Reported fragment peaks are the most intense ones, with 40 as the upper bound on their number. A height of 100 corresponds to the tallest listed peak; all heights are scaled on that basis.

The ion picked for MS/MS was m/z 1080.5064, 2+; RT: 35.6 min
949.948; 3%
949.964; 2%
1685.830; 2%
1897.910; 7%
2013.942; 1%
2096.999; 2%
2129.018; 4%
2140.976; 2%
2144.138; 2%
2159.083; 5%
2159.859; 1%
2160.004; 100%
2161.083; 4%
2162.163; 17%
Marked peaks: y14+ 1685.83, y16+ +PN[+0.9840] 1897.91, p+ 2160.00
Sequences that fit:
1) FDPN[+0.9840]WKKADIEVYDM[+15.9949]SGK: toss-up, 45%
Measured neutral mass: 2158.998 Da

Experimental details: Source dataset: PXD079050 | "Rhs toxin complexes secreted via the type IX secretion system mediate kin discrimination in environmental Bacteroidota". Taxon: Chryseobacterium nematophagum. Experimental condition: material: culture supernatant (secreted proteins); genotype: wild type; time: overnight culture; extract: TCA precipitation. Cleavage enzyme: trypsin. The instrument used was timsTOF HT.